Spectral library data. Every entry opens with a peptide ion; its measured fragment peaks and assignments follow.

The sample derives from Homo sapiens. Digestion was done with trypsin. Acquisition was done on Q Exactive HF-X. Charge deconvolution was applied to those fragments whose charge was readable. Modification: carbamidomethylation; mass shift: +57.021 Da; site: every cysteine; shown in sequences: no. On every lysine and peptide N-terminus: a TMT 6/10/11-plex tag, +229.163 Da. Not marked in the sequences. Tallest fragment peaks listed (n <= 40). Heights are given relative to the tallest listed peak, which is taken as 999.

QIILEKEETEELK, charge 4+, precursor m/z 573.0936
102.055 309 imm(E)
110.072 284
120.081 115
197.129 86
222.163 69
230.171 581 tag ion
231.098 73 internal-ET
358.230 449 b(1)+
376.277 999 y(1)+
443.319 72 a(2)+
471.314 699 b(2)+
475.345 72
489.361 494 y(2)+
556.403 78 a(3)+
584.399 446 b(3)+
590.374 102
600.395 161 y(3)-H2O+
616.352 83 internal-EKE
618.404 276 y(3)+
697.483 120 b(4)+
729.438 97 y(4)-H2O+
747.448 91 y(4)+
942.487 80
973.612 114
1155.790 70 a(6)+
1160.593 90
1183.785 321 b(6)+
1284.833 99 a(7)+
1312.828 277 b(7)+
1327.780 117
1391.782 69
1398.822 78
1413.876 118 a(8)+
1441.873 260 b(8)+
1514.925 71 a(9)+
1524.910 136 b(9)-H2O+
1542.920 83 b(9)+
1643.968 79 a(10)+
1671.963 165 b(10)+
1801.007 78 b(11)+
Reliability: 99%